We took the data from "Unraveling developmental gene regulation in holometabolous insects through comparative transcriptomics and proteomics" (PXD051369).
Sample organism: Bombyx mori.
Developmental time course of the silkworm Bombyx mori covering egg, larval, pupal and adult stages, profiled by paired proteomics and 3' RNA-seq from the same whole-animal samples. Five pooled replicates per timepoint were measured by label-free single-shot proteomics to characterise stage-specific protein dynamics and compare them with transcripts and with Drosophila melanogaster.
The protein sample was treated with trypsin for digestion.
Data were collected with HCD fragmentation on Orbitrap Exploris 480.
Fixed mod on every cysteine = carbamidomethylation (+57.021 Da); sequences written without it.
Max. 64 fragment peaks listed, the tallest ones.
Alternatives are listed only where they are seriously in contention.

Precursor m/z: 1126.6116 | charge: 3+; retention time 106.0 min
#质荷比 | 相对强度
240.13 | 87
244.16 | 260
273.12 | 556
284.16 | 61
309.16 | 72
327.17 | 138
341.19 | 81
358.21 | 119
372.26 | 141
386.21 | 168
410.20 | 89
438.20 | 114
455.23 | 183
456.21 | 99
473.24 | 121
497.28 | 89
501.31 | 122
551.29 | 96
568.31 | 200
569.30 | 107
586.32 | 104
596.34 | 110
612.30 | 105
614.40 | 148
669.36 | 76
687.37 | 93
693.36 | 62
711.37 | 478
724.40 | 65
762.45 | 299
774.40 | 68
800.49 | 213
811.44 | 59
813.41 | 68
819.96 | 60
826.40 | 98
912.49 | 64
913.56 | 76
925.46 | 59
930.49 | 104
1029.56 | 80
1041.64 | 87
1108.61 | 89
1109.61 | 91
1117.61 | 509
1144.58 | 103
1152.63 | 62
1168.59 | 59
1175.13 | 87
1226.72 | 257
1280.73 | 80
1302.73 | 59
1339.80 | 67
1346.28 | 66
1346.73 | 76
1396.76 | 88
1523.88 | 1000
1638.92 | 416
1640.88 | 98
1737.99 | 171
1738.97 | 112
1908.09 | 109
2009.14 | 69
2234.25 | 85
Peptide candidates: {"TGNLSLTSGVVDPQTGLVDPSLGQQISVIEKPK": "99%"}
Modifications: none; Chemical formula: C147H249N39O51; Calculated mass: 3376.8090 Da; Precursor error: +1.2 ppm; Share of listed intensity explained: 71%; Bond coverage: 22 of 32; Residues whose order the peaks leave open: T1-N3, G9-V10, P13-Q14, G16-L17, P20-S21, G23-Q24, Q25-I26, S27-V28, P32-K33
Fragment matches: 244.16 = y2, 372.26 = y3, 501.31 = y4, 614.40 = y5, 800.49 = y7, 1041.64 = y9, 1226.72 = y11, 1339.80 = y12, 1523.88 = y14, 762.45 = y14++, 1638.92 = y15, 819.96 = y15++, 1737.99 = y16, 1908.09 = y18, 2009.14 = y19, 2234.25 = y21, 1175.13 = y22++, 1302.73 = y25++, 1396.76 = y27++, 273.12 = b3, 386.21 = b4, 473.24 = b5, 586.32 = b6, 687.37 = b7, 774.40 = b8, 930.49 = b10, 1029.56 = b11, 1144.58 = b12, 811.44 = y15-NH3++, 455.23 = b5-H2O, 456.21 = b5-NH3, 568.31 = b6-H2O, 569.30 = b6-NH3, 669.36 = b7-H2O, 813.41 = b9-H2O, 912.49 = b10-H2O, 358.21 = a4, 309.16 = int(PQT-H2O), 327.17 = int(PQT), 497.28 = int(PQTGL), 596.34 = int(PQTGLV)